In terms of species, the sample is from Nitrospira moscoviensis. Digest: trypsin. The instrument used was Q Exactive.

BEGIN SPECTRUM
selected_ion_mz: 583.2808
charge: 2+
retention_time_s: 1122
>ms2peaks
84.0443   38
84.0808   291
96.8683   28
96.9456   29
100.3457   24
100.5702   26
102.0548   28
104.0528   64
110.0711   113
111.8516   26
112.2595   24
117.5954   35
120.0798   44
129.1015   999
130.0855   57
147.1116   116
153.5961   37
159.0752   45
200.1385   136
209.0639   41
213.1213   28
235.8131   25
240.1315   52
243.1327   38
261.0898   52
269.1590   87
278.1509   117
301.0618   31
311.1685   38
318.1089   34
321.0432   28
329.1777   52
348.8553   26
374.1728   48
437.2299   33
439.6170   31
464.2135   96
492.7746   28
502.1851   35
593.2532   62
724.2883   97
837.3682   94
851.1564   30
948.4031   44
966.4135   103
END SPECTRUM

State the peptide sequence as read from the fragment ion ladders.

The precursor, m/z 583.2808 with charge state 2+, has neutral mass 1164.547 Da.

y series, reading in from the C-terminus, initial value water plus a proton (19.018):
y1 147.1116: +128.0938 = K
y2 278.1509: +131.0393 = M
y ion 464.2135: +186.0626 = a mass that would fit W, or A + D, or E + G
y ion 593.2532: +129.0397 = E
y ion 724.2883: +131.0351 = M
y ion 837.3682: +113.0799 = L/I
y ion 966.4135: +129.0453 = E
Last y ion to MH+: 199.14 = a mass that would fit A + K

b series, N-terminal residue first, counted from a proton (1.007):
b2 200.1385: +199.1312 = a mass that would fit A + K
b3 329.1777: +129.0392 = E

These steps get as far as <gap 199.1312>ELME<gap 186.0626>MK, leaving the gaps open. L stands for leucine or isoleucine, which have the same mass.

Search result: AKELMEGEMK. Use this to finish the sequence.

199.1312 = AK (calculated 199.132)
186.0626 = GE (calculated 186.064)
Its calculated mass is 1164.552 Da, and the precursor gives 1164.547.

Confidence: 0.99
Annotation:
y1 147.1116
y2 278.1509
y4 464.2135
y5 593.2532
y6 724.2883
y7 837.3682
y8 966.4135
b2 200.1385
b3 329.1777
y1-18 129.1015
y1-17 130.0855
y8-18 948.4031
b3-18 311.1685
int. MEG 318.1089
int. ELM 374.1728
imm(E-18) 84.0443
imm(K-17) 84.0808
imm(E) 102.0548
imm(M) 104.0528